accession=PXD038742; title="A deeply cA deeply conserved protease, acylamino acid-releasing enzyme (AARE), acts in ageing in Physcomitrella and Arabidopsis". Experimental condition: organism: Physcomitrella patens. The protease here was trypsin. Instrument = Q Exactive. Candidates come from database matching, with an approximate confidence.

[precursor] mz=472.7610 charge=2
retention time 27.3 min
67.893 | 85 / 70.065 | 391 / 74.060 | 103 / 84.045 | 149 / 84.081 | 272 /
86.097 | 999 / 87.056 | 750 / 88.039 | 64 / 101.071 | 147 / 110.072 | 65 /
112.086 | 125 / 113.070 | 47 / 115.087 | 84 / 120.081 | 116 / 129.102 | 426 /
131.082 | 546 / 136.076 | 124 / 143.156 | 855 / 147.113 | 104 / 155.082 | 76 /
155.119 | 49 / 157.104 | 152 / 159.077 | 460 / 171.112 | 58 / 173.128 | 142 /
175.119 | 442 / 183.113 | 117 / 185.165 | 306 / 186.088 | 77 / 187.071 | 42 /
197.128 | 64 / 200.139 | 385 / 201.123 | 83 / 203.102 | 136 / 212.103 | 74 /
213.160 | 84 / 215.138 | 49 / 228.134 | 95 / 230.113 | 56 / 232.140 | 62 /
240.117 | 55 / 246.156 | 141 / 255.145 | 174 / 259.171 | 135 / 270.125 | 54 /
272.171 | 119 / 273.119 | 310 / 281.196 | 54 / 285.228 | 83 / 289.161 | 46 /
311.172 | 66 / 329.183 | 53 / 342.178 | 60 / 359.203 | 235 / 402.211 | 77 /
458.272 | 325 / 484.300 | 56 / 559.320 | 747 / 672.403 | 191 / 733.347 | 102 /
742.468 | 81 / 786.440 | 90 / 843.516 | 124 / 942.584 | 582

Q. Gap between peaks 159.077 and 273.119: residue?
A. The step is 114.042; asparagine (N) has residue mass 114.043 and matches it.

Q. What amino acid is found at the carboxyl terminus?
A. The residue is arginine (R).

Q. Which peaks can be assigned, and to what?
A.
70.065 → immonium P
74.060 → immonium T
86.097 → immonium L/I
87.056 → immonium N
112.086 → immonium R-NH3
131.082 → a2
159.077 → b2
173.128 → int(TV-CO)
175.119 → y1
183.113 → int(TV-H2O)
186.088 → int(AN)
197.128 → int(IT-H2O)
200.139 → int(NI-CO)
201.123 → int(TV)
215.138 → int(IT)
228.134 → int(NI)
255.145 → y2-NH3
272.171 → y2
273.119 → b3
311.172 → int(NIT-H2O)
329.183 → int(NIT)
342.178 → y3-NH3
359.203 → y3
458.272 → y4
559.320 → y5
672.403 → y6
786.440 → y7

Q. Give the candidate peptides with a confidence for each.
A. {"SANITVSPR": "99%"}

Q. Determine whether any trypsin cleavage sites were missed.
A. It has none.

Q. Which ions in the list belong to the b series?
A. b2 and b3.